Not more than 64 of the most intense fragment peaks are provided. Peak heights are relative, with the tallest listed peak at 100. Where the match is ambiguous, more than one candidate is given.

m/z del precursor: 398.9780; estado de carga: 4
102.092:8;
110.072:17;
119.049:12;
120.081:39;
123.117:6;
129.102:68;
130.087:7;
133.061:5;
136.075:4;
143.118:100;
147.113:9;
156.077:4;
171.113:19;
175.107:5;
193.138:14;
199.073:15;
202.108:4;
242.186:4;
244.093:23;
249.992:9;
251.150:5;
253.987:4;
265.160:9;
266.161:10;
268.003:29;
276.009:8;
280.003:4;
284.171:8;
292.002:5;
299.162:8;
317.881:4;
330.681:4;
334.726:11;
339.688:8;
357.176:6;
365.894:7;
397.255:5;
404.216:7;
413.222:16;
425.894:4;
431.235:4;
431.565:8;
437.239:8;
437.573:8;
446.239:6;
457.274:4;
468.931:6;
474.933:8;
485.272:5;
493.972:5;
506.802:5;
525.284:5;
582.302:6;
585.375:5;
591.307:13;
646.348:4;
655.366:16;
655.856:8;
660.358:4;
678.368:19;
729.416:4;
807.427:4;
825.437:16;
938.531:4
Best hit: GLIKDQIFGSHLHK
ID confidence: 99%
Modifications: none
Formula: C73H117N21O19
Theoretical neutral mass: 1591.8835 Da
Mass error: -0.4 ppm
Bonds covered: 7 of 13
Source protein: Rho GTPase-activating protein 15 (ARHGAP15, Q53QZ3)
Species: Homo sapiens
Neutral mass: 1591.883 Da
Peak identities:
110.072,Imm-H
120.081,Imm-F
129.102,y1-H2O
130.087,y1-NH3
143.118,a2
147.113,y1
171.113,b2
242.186,int(IK)
244.093,int(DQ)
251.150,int(HL)
266.161,y2-H2O
284.171,y2
330.681,y6-H2O²⁺
339.688,y6²⁺
357.176,int(DQI)
397.255,y3
404.216,y7-H2O²⁺
413.222,y7²⁺
446.239,int(QIFG)
474.933,y12³⁺
485.272,int(IKDQ)
525.284,y9-NH3²⁺
582.302,y10-H2O²⁺
591.307,y10²⁺
646.348,y11-H2O²⁺
660.358,y6-H2O
678.368,y6
807.427,y7-H2O
825.437,y7

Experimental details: Taxonomy: Homo sapiens. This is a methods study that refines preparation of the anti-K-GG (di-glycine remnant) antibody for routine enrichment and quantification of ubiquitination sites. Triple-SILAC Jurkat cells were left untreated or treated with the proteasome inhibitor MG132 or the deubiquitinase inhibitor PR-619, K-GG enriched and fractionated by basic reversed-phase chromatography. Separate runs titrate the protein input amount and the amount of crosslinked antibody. Enzyme: trypsin. Note that fragmentation was by HCD.